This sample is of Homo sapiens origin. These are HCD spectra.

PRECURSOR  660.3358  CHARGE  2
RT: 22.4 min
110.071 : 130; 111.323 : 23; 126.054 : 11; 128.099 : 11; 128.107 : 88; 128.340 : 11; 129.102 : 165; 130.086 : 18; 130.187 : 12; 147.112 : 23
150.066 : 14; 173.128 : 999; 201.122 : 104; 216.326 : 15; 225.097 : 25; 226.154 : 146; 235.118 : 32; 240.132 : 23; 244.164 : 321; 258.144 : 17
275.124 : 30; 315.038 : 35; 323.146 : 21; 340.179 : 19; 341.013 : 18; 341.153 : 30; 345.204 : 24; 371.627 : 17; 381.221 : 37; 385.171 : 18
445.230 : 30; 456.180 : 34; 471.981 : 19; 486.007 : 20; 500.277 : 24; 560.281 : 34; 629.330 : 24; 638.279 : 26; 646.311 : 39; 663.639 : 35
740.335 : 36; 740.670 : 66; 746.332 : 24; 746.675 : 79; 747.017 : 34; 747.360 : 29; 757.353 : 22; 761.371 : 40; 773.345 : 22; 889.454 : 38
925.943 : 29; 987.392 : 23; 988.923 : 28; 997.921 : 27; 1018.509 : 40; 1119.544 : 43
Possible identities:
- SLTEKDQHHPK (near certain)
PTMs: none
Formula: C56H90N18O19
Mass error: -4.5 ppm
Backbone bonds with an ion: 7 of 10
From protein: Protein FAM76B (FAM76B, Q5HYJ3)
Species: Homo sapiens
Precursor neutral mass: 1318.657 Da
Order not fixed by the main ion series: S1-L2, D6-H8
Peaks accounted for: 147.112 -> y1, 244.164 -> y2, 381.221 -> y3, 761.371 -> y6, 889.454 -> y7, 445.230 -> y7 2+, 1018.509 -> y8, 1119.544 -> y9, 560.281 -> y9 2+, 201.122 -> b2, 129.102 -> y1-H2O, 130.086 -> y1-NH3, 226.154 -> y2-H2O, 173.128 -> a2, 235.118 -> internal-HP, 240.132 -> internal-EK-H2O, 258.144 -> internal-EK, 275.124 -> internal-HH, 110.071 -> H immonium